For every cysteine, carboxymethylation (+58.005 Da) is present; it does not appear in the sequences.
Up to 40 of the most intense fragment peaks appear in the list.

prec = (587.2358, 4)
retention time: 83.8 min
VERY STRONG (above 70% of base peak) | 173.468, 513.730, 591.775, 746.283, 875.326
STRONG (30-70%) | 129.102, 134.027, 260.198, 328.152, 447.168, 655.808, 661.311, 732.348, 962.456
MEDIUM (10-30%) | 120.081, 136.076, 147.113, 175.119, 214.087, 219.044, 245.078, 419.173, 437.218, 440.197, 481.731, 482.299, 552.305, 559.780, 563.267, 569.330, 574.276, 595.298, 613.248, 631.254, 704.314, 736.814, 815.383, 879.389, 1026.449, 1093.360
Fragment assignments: 175.119 (y1) | 437.218 (y3) | 574.276 (y4) | 661.311 (y5) | 732.348 (y6) | 879.389 (y7) | 440.197 (y7²⁺) | 1026.449 (y8) | 513.730 (y8²⁺) | 563.267 (y9²⁺) | 591.775 (y10²⁺) | 655.808 (y12²⁺) | 447.168 (b3) | 631.254 (b5) | 746.283 (b6) | 875.326 (b7) | 1093.360 (b9) | 815.383 (y7-CH4SO) | 962.456 (y8-CH4SO) | 481.731 (y8-CH4SO²⁺) | 559.780 (y10-CH4SO²⁺) | 613.248 (b5-H2O) | 419.173 (a3) | 219.044 (int. CG) | 245.078 (int. DE) | 120.081 (immonium F)
Likeliest peptide: RECPSDECGAGVFM[Oxidation]ASHFDR (very strong)
PTMs: oxidation on M14
Error: -0.3 ppm
Share of listed intensity explained: 71%
Protein: Ubiquitin-ribosomal protein eS31 fusion protein (RPS27A, P62979)
Taxon: Homo sapiens

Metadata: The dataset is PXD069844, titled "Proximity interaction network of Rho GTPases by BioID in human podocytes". The biological source of the sample is Homo sapiens. Sample details: material: immortalized podocytes, streptavidin pulldown; treatment: BioID bait Rac1; genotype: wild type. Enzyme used for proteolysis: trypsin. The peptides were measured on Orbitrap Fusion.